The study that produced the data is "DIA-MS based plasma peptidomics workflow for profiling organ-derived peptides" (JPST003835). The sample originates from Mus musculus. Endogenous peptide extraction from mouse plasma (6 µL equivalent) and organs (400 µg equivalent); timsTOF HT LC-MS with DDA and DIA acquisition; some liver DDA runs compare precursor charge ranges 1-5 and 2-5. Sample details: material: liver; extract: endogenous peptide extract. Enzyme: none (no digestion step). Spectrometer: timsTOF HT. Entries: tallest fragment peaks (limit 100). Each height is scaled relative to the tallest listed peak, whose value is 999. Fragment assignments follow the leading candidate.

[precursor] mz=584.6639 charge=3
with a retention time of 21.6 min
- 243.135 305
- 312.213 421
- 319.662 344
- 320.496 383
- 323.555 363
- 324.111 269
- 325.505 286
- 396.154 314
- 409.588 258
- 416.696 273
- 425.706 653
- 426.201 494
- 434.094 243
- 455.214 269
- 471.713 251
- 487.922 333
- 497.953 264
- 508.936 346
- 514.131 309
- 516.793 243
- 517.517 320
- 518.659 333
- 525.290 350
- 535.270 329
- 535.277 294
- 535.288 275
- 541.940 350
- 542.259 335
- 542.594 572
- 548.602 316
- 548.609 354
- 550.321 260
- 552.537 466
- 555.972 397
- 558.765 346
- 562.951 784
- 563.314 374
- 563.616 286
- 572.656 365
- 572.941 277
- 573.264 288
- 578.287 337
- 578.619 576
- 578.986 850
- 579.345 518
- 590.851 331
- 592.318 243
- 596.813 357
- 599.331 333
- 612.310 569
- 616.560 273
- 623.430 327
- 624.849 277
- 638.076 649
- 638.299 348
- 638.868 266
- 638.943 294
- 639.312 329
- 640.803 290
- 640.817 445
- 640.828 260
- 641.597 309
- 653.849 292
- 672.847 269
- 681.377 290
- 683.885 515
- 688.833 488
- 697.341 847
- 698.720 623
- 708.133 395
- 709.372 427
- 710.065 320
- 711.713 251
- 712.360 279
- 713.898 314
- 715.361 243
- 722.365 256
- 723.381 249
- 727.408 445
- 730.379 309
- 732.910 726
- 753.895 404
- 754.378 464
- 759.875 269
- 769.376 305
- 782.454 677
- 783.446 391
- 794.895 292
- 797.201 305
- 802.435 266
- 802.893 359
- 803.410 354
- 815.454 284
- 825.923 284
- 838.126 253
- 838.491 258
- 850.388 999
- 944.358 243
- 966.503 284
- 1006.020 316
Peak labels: y5 = 623.43 | y5++ = 312.21 | y13++ = 732.91 | y14++ = 782.45 | b7 = 730.38 | b7-H2O = 712.36 | b9-NH3++ = 471.71 | p-NH3+++ = 578.99
Peptide call: STVKAENNDGIHIILK, 0.75; or other, 0.25